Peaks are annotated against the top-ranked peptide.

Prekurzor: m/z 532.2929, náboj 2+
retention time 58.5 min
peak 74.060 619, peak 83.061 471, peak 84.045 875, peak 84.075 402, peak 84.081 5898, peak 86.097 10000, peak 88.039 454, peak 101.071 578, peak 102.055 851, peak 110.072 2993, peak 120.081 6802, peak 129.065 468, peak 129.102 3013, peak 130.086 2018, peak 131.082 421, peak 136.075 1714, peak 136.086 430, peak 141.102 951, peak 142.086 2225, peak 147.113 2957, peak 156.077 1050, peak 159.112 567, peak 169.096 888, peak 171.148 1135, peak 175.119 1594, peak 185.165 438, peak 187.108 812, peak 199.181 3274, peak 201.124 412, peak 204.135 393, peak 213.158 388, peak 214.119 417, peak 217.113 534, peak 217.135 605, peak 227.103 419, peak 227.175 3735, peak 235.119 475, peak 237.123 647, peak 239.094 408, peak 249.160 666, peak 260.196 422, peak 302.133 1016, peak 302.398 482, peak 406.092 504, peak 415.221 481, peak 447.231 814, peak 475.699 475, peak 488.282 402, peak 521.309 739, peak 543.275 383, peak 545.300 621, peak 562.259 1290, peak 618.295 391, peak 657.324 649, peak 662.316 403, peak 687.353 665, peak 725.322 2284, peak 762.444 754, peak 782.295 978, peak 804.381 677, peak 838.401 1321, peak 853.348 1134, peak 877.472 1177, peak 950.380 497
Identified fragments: immonium L/I 86.097, immonium F 120.081, immonium K-NH3 84.081, y1-H2O 129.102, y1 147.113, y1-NH3 130.086, y7 877.472, b2 302.133, immonium Q-NH3 84.045, y6 762.444, y4 521.309, b6 804.381, b5 657.324, immonium Q 101.071, a1 159.112, b3 415.221, immonium D 88.039, y2 260.196, b4 543.275
Peptide candidates:
- K(+58.01)DLQNFLK 75%
- something else 25%
Measured neutral mass: 1062.571 Da

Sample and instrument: Biological source: Homo sapiens. Sample conditions: material: wound fluid; clinical group: fingertip amputation wound; treatment: silicone finger cap. Cleavage enzyme: trypsin. Instrument of acquisition: Q Exactive HF.